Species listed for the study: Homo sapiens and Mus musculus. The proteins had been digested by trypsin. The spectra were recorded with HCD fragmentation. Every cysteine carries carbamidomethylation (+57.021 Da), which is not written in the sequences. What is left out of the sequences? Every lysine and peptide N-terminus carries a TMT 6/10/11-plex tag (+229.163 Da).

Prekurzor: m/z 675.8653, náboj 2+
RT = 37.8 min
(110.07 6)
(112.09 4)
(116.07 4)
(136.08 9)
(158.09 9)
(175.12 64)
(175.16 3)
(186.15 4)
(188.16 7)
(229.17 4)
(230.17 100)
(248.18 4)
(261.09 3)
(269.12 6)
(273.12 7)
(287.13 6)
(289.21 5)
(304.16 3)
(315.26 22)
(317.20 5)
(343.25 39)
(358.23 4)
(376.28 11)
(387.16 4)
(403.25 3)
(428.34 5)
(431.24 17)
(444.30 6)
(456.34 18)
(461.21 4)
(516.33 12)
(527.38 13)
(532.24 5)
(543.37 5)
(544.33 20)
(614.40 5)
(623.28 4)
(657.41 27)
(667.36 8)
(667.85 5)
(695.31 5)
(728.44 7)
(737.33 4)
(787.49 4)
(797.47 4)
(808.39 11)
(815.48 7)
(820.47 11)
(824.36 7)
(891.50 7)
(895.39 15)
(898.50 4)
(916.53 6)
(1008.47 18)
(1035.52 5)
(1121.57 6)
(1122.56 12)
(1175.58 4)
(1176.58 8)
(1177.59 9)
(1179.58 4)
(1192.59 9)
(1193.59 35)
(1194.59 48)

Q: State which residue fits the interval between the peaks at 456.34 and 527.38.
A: A residue mass of 71.04, that of alanine (A), matches the observed gap of 71.04.

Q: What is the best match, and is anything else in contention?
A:
1) LIASNSTMER (99%)

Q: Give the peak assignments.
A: 112.09 [R-NH3 immonium], 158.09 [y1-NH3+], 175.12 [y1+], 230.17 [intact tag], 273.12 [ASN internal], 287.13 [y2-NH3+], 304.16 [y2+], 315.26 [a1+], 343.25 [b1+], 428.34 [a2+], 456.34 [b2+], 527.38 [b3+], 614.40 [b4+], 623.28 [y5+], 667.36 [precursor-NH3++], 728.44 [b5+], 737.33 [y6+], 787.49 [a6+], 797.47 [b6-H2O+], 815.48 [b6+], 824.36 [y7+], 895.39 [y8+], 898.50 [b7-H2O+], 916.53 [b7+], 1008.47 [y9+]
Apparently also in the isolation window: SNILYAGNDR (2+, m/z 676.36): 431.24 [b2+], 461.21 [y4+], 532.24 [y5+], 544.33 [b3+], 657.41 [b4+], 695.31 [y6+], 808.39 [y7+], 820.47 [b5+], 1035.52 [y9+]